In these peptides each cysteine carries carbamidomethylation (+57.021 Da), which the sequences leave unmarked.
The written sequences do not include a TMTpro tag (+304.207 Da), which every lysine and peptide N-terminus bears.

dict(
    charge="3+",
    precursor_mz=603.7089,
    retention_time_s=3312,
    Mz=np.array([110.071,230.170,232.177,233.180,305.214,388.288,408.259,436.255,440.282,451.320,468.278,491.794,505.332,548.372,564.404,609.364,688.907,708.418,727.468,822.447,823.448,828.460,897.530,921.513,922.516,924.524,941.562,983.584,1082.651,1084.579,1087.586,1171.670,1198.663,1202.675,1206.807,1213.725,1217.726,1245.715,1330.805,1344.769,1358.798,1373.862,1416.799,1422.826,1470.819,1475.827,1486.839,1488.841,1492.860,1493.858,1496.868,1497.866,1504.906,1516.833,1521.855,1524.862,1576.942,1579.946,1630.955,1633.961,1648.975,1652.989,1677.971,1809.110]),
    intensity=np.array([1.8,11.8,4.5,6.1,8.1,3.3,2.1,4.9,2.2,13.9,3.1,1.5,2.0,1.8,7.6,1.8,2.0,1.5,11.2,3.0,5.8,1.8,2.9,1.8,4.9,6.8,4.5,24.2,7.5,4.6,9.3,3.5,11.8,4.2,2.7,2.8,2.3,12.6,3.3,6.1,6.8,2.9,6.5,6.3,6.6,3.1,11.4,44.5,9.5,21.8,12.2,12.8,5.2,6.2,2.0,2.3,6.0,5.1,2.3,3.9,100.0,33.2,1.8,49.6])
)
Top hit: MKDVYLK
Conf.: high, 99%
Other contenders: none
PTMs: only the fixed ones
Formula: C65[13C]21H144N12[15N]6O20S
Precursor mass error: -0.2 ppm
Backbone bonds with an ion: 6 of 6
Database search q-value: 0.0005
Organism: Rattus norvegicus
Precursor neutral mass: 1808.105 Da
Residues whose order the peaks leave open: none
Marked peaks:
305.214 intact tag
408.259 a1
436.255 b1
451.320 y1
564.404 y2
727.468 y3
941.562 y5
983.584 b3
1082.651 b4
1217.726 a5
1245.715 b5
1330.805 a6
1358.798 b6
1373.862 y6
1809.110 parent

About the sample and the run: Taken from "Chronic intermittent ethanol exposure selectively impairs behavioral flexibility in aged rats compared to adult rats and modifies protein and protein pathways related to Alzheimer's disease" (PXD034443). The sample was obtained from Rattus norvegicus. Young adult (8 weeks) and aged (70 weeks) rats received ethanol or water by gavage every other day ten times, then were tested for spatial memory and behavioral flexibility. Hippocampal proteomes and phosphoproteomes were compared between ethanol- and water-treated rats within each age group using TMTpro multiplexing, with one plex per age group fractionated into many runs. Recorded for this sample: material: hippocampus; time: aged (70 weeks old at start); tmt mix: ethanol gavage and water gavage rats; fraction: 5. The enzyme used for digestion was trypsin. Tandem mass spectra were obtained on Q Exactive HF.